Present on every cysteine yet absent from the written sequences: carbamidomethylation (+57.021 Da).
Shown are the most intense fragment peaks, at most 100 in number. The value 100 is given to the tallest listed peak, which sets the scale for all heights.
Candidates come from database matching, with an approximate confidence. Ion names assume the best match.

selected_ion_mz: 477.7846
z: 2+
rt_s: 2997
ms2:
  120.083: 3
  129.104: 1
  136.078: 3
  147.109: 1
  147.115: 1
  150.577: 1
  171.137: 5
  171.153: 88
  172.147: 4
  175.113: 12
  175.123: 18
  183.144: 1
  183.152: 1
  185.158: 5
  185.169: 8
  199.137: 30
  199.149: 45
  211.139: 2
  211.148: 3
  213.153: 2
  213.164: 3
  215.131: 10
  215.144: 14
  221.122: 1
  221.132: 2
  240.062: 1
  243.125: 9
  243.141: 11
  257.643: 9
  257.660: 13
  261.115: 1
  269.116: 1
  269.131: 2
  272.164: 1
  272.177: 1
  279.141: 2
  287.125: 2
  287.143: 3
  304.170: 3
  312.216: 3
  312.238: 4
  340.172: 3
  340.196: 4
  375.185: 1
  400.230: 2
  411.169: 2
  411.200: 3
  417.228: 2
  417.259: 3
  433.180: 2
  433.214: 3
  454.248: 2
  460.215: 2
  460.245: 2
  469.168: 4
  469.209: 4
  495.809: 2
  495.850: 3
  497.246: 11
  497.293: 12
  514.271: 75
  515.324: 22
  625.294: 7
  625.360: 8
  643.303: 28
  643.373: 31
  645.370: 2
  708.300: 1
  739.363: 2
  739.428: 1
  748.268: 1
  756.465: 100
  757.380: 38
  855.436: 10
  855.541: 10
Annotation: 171.153 = a2, 199.149 = b2, 643.373 = y5, 175.123 = y1, 257.660 = y4^2, 497.293 = y4-17, 625.360 = y5-18, 312.238 = b3, 340.196 = IEP internal, 304.170 = y2, 417.259 = y3, 287.143 = y2-17, 400.230 = y3-17, 739.428 = y6-17
Top hit: VVIEPLER, 0.99
Elemental formula: C43H75N11O13; Monoisotopic mass: 953.5546 Da; Precursor mass error: +0.1 ppm; Matched intensity: 32%; Backbone bonds with an ion: 6 of 7; Order taken from the database: none

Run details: Protease: trypsin. The instrument was Orbitrap Fusion Lumos.